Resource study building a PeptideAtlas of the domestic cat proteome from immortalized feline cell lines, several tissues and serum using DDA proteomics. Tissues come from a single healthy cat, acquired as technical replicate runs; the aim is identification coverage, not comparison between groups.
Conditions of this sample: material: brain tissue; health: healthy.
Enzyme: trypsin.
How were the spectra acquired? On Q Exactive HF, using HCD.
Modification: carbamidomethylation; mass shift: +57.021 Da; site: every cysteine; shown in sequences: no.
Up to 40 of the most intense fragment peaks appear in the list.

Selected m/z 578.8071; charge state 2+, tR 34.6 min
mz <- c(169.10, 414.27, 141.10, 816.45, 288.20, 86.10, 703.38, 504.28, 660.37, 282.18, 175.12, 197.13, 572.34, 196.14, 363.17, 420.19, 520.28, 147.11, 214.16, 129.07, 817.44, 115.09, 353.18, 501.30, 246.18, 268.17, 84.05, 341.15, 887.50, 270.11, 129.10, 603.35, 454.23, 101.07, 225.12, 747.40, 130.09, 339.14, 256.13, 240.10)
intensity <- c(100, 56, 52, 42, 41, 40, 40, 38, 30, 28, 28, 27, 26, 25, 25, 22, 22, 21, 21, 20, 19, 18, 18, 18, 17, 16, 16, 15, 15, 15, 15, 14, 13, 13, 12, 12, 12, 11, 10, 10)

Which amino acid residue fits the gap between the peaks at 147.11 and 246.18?
It works out to 99.07, which fits valine (V) (residue mass 99.07).

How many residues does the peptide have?
Length: 12 residues.

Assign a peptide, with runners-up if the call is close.
  GDPALMASPAVK | 99%

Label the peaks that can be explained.
414.27 [y_4]; 86.10 [immonium L/I]; 703.38 [y_7]; 282.18 [internal-PAL]; 572.34 [y_6]; 147.11 [y_1]; 501.30 [y_5]; 246.18 [y_2]; 268.17 [internal-PAV]; 341.15 [b_4]; 887.50 [y_9]; 270.11 [b_3]; 129.10 [y_1-H2O]; 454.23 [b_5]; 130.09 [y_1-NH3]; 256.13 [internal-ASP]

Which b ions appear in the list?
b3, b4 and b5.

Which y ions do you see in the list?
y1, y2, y4, y5, y6, y7 and y9.

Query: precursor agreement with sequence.
The expected m/z is 578.8052, making the error +3.3 ppm.

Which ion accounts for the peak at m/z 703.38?
That's y_7 at m/z 703.38, in other words the last 7 residues (MASPAVK), charge 1+.